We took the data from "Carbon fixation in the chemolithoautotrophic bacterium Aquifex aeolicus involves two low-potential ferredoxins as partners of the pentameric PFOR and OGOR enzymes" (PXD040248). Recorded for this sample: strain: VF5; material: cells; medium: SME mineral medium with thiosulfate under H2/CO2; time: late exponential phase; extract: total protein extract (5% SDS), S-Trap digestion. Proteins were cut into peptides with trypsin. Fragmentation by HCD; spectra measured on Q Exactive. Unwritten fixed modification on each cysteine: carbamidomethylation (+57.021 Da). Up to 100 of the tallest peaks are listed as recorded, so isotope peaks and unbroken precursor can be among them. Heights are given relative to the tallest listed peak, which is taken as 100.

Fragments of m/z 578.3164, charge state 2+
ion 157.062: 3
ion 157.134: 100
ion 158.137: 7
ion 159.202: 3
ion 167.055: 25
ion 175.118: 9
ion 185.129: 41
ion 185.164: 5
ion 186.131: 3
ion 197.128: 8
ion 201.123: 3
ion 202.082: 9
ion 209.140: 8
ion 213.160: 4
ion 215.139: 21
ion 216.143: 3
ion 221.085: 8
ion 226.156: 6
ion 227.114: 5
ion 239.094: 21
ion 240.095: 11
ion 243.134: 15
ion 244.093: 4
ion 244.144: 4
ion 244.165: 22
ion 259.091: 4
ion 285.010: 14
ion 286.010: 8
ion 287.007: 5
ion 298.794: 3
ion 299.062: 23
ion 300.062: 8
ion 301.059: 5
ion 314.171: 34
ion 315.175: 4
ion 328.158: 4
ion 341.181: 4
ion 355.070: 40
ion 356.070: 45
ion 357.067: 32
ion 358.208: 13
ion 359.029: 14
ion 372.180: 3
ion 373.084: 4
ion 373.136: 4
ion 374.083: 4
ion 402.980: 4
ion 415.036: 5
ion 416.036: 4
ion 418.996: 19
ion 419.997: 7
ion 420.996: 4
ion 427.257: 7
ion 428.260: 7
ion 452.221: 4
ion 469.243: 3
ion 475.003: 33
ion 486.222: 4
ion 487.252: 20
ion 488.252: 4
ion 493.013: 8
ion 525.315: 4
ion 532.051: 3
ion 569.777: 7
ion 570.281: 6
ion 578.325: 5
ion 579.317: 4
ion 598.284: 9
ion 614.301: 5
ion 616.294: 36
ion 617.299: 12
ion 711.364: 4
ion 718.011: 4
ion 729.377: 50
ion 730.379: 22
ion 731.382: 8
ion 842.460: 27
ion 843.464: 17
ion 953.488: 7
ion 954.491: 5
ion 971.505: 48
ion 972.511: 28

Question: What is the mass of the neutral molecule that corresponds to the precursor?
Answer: Applying (m/z − 1.00728) × 2 yields 1154.618 Da.

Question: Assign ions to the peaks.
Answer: {"157.134": "a2", "729.377": "y6", "971.505": "y8", "185.129": "b2", "616.294": "y5", "314.171": "b3", "972.511": "y8 isotope", "842.460": "y7", "244.165": "y2", "730.379": "y6 isotope", "215.139": "internal-IE-CO", "487.252": "y4", "843.464": "y7 isotope", "243.134": "internal-IE", "358.208": "y3", "617.299": "y5 isotope", "598.284": "y5-H2O", "731.382": "y6 2nd isotope", "158.137": "a2 isotope", "427.257": "b4", "953.488": "y8-H2O", "226.156": "y2-H2O", "954.491": "y8-H2O isotope", "341.181": "y3-NH3", "373.136": "internal-EEN", "315.175": "b3 isotope", "488.252": "y4 isotope", "711.364": "y6-H2O", "259.091": "internal-EE", "244.093": "internal-EN", "486.222": "internal-IEEN", "469.243": "y4-H2O", "216.143": "internal-IE-CO isotope", "186.131": "b2 isotope"}

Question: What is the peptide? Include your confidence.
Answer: AIEIIEENPK, secure, 99%